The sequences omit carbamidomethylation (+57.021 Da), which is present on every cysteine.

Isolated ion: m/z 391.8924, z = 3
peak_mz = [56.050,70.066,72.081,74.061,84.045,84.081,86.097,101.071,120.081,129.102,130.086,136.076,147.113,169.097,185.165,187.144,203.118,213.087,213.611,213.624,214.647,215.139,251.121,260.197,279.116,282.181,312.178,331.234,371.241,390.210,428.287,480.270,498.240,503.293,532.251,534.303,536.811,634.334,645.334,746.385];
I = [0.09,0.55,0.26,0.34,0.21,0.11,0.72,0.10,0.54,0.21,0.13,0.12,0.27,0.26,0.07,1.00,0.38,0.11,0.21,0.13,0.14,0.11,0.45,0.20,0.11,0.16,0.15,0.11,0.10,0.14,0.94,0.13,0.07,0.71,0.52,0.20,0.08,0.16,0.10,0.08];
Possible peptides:
- TIRYPDPAIK - very strong
Molecular formula: C54H88N14O15; Theoretical neutral mass: 1172.6554 Da; Precursor mass error: +0.0 ppm; Bonds covered: 8 of 9; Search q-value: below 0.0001; Protein: 40S ribosomal protein S4 (CNAG_00640, J9VF99); Protein positions: 146-155; Order taken from the database: P5-D6
Fragment annotation: 70.066 immonium P, 74.061 y1++, 84.081 immonium K-NH3, 86.097 immonium L/I, 129.102 y1-H2O, 130.086 y1-NH3, 136.076 immonium Y, 147.113 y1, 169.097 internal PA, 187.144 a2, 213.087 internal PD, 214.647 y4++, 215.139 b2, 260.197 y2, 282.181 internal PAI, 312.178 y6-NH3++, 331.234 y3, 371.241 b3, 428.287 y4, 480.270 y8++, 532.251 internal RYPD, 534.303 b4, 536.811 y9++, 746.385 b6

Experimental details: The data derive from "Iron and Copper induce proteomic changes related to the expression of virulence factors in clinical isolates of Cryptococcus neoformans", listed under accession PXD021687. Material from Cryptococcus neoformans VNI was analysed. Conditions of this sample: strain: clinical isolate 2807 (VNI); material: cytoplasmic protein extract of yeast cells; medium: minimal medium. Proteolysis: trypsin. Instrument of acquisition: Q Exactive HF.